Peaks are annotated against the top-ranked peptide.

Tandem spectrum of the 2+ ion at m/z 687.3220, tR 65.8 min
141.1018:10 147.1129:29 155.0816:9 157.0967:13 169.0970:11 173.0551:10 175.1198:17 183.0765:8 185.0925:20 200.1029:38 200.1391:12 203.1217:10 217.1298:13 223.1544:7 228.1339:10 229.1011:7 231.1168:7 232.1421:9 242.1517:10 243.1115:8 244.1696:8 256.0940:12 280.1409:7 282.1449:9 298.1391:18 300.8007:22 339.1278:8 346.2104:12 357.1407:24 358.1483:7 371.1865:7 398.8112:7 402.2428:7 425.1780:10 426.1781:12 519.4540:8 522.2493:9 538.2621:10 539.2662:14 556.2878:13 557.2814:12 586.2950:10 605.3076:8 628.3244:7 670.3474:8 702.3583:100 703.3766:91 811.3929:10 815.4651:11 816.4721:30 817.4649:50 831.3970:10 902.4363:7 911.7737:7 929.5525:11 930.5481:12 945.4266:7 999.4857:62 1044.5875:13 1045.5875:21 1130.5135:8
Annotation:
b2 173.06
y1 175.12
y2 232.14
b3-H2O 256.09
internal PAE 298.14
b4-H2O 357.14
y5 605.31
y6 702.36
y7 831.40
y8 902.44
y9 999.49
Possible sequences:
- GDTTPAEPPFEGR (firm, 99%)
Modified residues: none | Formula: C59H88N16O22 | Error: +2.6 ppm | Bond coverage: 8 of 12 | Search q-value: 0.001 | Species: Rattus norvegicus | Order taken from the database: G1-D2, P9-E11

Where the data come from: The analysed material came from Rattus norvegicus. Protease for the digest: trypsin. Mass spectrometer Q Exactive, fragmentation HCD.